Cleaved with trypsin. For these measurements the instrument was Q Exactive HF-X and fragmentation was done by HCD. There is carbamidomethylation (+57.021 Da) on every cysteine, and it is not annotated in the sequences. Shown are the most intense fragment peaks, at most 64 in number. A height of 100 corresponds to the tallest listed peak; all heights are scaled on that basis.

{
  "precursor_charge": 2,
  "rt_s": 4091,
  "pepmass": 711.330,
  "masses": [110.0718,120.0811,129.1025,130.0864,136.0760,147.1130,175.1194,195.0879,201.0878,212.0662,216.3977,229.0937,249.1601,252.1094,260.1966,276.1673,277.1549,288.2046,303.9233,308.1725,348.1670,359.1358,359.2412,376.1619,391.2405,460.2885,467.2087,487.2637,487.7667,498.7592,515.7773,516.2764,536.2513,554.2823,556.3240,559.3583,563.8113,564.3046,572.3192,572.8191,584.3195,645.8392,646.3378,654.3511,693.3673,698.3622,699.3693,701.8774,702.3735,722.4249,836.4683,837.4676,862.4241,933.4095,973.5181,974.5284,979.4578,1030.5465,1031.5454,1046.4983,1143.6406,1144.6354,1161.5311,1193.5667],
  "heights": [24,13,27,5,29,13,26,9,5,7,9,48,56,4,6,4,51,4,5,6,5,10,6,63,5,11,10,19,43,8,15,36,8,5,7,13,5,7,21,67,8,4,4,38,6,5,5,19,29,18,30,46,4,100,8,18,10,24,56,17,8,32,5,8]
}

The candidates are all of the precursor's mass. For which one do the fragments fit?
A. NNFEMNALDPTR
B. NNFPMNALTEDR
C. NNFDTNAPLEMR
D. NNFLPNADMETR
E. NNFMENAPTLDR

Answer: D (NNFLPNADMETR). Matched b and y ions: 6 for A, 5 for B, 5 for C, 9 for D and 5 for E.

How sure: very high, 99%
Identified fragments: Imm-F (120.0811), y1 (175.1194), b2-17 (212.0662), b2 (229.0937), y2 (276.1673), a3 (348.1670), b3-17 (359.1358), b3 (376.1619), y8^2 (467.2087), y4 (536.2513), y8 (933.4095), y9 (1046.4983), y10 (1193.5667)
Probable second peptide in the scan: LYLGHNYVTAIR, charge 2, m/z 710.39; its peaks: b2 (277.1549), y2 (288.2046), y3 (359.2412), y4 (460.2885), y5 (559.3583), b5 (584.3195), b6 (698.3622), y6 (722.4249), y7 (836.4683), y8 (973.5181), y9 (1030.5465)